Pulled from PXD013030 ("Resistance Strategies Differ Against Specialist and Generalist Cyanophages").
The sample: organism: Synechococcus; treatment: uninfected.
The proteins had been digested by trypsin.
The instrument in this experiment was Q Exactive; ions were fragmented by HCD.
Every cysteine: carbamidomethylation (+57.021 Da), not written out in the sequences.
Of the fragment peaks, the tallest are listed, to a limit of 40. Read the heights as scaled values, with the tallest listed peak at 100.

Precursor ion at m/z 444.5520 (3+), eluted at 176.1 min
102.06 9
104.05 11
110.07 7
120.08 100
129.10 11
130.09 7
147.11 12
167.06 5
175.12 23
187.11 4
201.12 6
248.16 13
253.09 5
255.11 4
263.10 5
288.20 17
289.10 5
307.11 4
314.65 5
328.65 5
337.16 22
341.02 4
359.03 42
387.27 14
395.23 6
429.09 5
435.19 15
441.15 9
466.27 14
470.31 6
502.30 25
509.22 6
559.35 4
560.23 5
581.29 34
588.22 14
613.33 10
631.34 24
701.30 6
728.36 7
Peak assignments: [(175.12, "y1"), (288.20, "y2"), (387.27, "y3"), (502.30, "y4"), (631.34, "y5"), (441.15, "b4"), (588.22, "b5"), (701.30, "b6"), (613.33, "y5-H2O"), (560.23, "a5"), (253.09, "int HD"), (263.10, "int DF"), (102.06, "imm E"), (104.05, "imm M"), (110.07, "imm H"), (120.08, "imm F")]
Candidate sequences:
1. GMHDFIEDVIR (confidence 0.99)
Elemental formula: C58H90N16O18S
Matched intensity: 54%
Bonds covered: 7 of 10
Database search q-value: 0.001
Residues the ladder does not order: G1-D4